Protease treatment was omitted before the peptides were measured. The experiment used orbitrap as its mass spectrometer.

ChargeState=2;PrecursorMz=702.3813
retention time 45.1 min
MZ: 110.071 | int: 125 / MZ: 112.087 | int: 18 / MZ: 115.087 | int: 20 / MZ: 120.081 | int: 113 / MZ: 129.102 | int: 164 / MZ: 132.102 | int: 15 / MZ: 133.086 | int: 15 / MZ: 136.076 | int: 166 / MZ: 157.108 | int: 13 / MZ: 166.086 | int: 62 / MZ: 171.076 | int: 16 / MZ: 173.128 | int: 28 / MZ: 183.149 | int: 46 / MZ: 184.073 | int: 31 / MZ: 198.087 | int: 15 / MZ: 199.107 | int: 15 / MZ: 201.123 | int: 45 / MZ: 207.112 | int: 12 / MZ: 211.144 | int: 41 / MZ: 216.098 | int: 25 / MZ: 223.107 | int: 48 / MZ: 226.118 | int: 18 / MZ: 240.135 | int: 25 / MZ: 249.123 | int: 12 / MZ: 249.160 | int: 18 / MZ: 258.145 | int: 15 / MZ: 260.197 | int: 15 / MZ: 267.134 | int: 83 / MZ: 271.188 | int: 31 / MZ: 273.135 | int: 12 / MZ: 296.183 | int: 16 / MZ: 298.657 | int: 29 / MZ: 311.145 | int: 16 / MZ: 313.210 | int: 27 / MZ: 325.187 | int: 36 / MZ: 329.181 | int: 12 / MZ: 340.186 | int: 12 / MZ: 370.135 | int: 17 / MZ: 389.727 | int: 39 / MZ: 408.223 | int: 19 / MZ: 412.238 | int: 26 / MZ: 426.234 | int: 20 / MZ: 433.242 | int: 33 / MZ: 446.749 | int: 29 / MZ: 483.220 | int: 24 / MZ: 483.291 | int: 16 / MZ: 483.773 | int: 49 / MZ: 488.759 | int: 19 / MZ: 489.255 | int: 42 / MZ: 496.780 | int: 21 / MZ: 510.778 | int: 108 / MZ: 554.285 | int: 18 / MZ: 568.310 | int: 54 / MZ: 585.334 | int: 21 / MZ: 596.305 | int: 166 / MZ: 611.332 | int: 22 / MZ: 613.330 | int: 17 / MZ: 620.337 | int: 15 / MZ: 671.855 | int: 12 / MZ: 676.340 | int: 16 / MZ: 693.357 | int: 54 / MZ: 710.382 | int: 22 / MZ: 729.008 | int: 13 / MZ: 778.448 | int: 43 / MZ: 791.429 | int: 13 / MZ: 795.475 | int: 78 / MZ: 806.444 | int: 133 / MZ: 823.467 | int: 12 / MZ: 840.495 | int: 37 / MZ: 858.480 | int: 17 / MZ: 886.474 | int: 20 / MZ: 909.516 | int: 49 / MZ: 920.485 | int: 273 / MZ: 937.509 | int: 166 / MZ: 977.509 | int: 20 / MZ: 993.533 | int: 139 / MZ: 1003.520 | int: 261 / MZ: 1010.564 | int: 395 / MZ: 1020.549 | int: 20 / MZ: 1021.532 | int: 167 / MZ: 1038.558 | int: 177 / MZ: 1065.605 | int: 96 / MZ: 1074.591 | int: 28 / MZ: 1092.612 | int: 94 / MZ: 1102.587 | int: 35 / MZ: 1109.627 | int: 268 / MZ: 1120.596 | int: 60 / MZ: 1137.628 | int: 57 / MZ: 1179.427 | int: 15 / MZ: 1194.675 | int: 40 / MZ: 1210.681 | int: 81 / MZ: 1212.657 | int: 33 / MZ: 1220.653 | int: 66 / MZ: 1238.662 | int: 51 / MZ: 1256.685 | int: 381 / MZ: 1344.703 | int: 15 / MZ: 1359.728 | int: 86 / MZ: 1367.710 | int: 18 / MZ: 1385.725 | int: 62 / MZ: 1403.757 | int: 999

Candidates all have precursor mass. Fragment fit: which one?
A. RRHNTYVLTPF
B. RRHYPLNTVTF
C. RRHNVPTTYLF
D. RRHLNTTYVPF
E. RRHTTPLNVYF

Result: B, RRHYPLNTVTF. Count the b and y ions that match: 3 for A, 11 for B, 3 for C, 5 for D and 3 for E.

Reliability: confident
Peak labels: {"1403.757": "parent", "1010.564": "a8", "920.485": "b7-NH3", "1109.627": "a9", "1038.558": "b8", "1021.532": "b8-NH3", "596.305": "b4-NH3", "136.076": "Imm-Y", "937.509": "b7", "806.444": "b6-NH3", "110.071": "Imm-H", "120.081": "Imm-F", "510.778": "b8-H2O^2+", "267.134": "y2", "795.475": "a6", "1220.653": "b10-H2O", "166.086": "y1", "1120.596": "b9-NH3", "1137.628": "b9", "693.357": "b5-NH3", "909.516": "a7", "325.187": "int. PLN", "433.242": "b3-NH3", "313.210": "b2", "412.238": "b6^2+", "710.382": "b5", "611.332": "b10-NH3^2+", "585.334": "a4", "1020.549": "b8-H2O", "426.234": "int. PLNT", "112.087": "Imm-R-NH3", "554.285": "int. RHYP", "613.330": "b4", "296.183": "b2-NH3", "791.429": "y7", "329.181": "int. LNT", "249.123": "y2-H2O", "823.467": "b6"}